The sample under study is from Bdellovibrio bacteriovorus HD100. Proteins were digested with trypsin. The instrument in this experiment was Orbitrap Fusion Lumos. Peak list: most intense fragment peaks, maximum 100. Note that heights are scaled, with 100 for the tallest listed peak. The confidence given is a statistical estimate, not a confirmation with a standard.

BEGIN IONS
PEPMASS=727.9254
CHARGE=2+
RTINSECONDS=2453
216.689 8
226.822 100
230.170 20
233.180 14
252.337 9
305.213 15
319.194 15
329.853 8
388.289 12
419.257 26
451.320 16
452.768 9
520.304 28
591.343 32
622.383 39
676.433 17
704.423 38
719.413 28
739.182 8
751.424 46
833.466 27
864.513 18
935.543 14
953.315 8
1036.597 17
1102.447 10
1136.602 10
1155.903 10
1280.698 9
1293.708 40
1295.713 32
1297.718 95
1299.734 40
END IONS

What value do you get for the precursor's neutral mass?
Take the m/z, subtract 1.00728, multiply what remains by 2, and you get 1453.836 Da.

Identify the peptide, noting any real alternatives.
[TMTpro]-NTAIEGNK[TMTpro]
Estimated confidence: 99%
Other contenders: nothing close

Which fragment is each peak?
751.424  y4
622.383  y3
704.423  b4
591.343  b3
520.304  b2
719.413  prec-NH3^2
833.466  b5
419.257  b1
864.513  y5
676.433  a4
1036.597  y7
451.320  y1
305.213  tag ion
935.543  y6